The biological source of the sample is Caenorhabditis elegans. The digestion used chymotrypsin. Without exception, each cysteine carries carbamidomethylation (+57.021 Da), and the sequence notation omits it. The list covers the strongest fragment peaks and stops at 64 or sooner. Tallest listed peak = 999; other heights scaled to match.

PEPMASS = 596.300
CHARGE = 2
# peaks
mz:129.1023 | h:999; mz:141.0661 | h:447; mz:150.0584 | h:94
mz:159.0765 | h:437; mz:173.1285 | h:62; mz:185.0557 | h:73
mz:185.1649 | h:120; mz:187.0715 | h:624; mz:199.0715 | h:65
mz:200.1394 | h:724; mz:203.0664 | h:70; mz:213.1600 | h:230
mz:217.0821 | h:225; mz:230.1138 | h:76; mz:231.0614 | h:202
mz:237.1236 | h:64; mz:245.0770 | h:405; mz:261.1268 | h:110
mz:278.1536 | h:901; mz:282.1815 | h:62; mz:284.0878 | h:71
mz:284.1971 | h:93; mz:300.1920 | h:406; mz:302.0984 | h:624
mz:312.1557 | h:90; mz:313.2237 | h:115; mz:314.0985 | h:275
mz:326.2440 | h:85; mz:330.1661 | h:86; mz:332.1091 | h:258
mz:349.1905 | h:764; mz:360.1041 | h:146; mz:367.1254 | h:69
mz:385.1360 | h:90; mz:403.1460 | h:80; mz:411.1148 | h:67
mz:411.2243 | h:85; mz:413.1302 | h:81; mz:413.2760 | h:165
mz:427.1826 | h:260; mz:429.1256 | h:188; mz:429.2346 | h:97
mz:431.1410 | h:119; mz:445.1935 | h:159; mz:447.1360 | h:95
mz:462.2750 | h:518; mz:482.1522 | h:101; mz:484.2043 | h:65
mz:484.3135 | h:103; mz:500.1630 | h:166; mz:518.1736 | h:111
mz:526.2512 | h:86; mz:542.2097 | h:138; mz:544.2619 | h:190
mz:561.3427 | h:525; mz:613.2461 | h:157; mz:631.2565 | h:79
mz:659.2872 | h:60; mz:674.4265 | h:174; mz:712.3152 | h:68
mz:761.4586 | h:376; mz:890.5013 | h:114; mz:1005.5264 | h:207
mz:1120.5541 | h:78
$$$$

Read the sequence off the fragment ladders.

Precursor (2+) at m/z 596.300: neutral mass 1190.585 Da.

The y ladder begins at 19.018 (water plus a proton) and is read from the C-terminus:
y1 150.0584: +131.0406 = M
y2 278.1536: +128.0952 = K
y3 349.1905: +71.0369 = A
y4 462.2750: +113.0845 = L/I
y5 561.3427: +99.0677 = V
y6 674.4265: +113.0838 = L/I
y7 761.4586: +87.0321 = S
y8 890.5013: +129.0427 = E
y9 1005.5264: +115.0251 = D
y10 1120.5541: +115.0277 = D
From the final y ion to the whole peptide (MH+): 71.04 = A

Reading from the N-terminal end, the b series starts at a proton (1.007):
b? 187.0715: +186.0642 = perhaps W, or A + D, or E + G (order unknown)
b? 302.0984: +115.0269 = D
b? 431.1410: +129.0426 = E
b? 518.1736: +87.0326 = S
b? 631.2565: +113.0829 = L/I

Answer: the peptide is ADDESIVIAKM, with calculated mass 1190.585 Da. The masses do not tell L from I, so that choice is not read from the ladders.

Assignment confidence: confident, 99%
Explained peaks:
y1 +M: 150.0584
y2 +K: 278.1536
y3 +A: 349.1905
y4 +I: 462.2750
y5 +V: 561.3427
y6 +I: 674.4265
y7 +S: 761.4586
y8 +E: 890.5013
y9 +D: 1005.5264
y10 +D: 1120.5541
b2 +AD: 187.0715
b3 +D: 302.0984
b4 +E: 431.1410
b5 +S: 518.1736
b6 +I: 631.2565
y2-NH3: 261.1268
b3-H2O: 284.0878
b4-H2O: 413.1302
b5-H2O: 500.1630
b6-H2O: 613.2461
b7-H2O: 712.3152
a2: 159.0765
a4: 403.1460
int IV-CO: 185.1649
int ES-H2O: 199.0715
int AK: 200.1394
int DD-CO: 203.0664
int IV: 213.1600
int ES: 217.0821
int DD: 231.0614
int DE: 245.0770
int SIV-H2O: 282.1815
int VIA: 284.1971
int SIV: 300.1920
int ESI-H2O: 312.1557
int IAK: 313.2237
int DES-H2O: 314.0985
int IVI: 326.2440
int ESI: 330.1661
int DES: 332.1091
int DDE: 360.1041
int SIVI: 413.2760
int ESIV: 429.2346
int DESI: 445.1935
int DDES: 447.1360